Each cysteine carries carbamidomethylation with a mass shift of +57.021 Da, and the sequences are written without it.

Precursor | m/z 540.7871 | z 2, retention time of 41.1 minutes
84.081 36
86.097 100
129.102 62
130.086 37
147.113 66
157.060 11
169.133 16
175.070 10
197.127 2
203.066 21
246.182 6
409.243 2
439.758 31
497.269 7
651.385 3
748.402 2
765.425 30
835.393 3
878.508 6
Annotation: y1 at 147.113, y2 at 246.182, y3 at 409.243, y5 at 651.385, y6 at 765.425, y7 at 878.508, y7²⁺ at 439.758, y8²⁺ at 497.269, b2 at 203.066, b7 at 835.393, y1-H2O at 129.102, y1-NH3 at 130.086, y6-NH3 at 748.402, a2 at 175.070, imm K-NH3 at 84.081, imm L/I at 86.097
Top hit: SDINNKYVK [99%]
Mods: none; Molecular formula: C47H77N13O16; Precursor mass error: -1.4 ppm; Cleavages seen: 7 of 8; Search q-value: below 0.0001; Protein match: Outer-membrane porin D (oprQ, Q88R66); Species: Pseudomonas putida; Precursor neutral mass: 1079.560 Da; Stretches of unproven order: N5-K6

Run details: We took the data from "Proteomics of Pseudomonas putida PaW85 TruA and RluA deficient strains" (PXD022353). The biological material was derived from Pseudomonas putida KT2440. The sample: strain: PaW85 (KT2440 isogenic); material: whole cells; genotype: wild type; medium: M9 glucose + casamino acids; time: mid-log phase. Digestion of the proteins employed trypsin. Instrument = LTQ Orbitrap XL.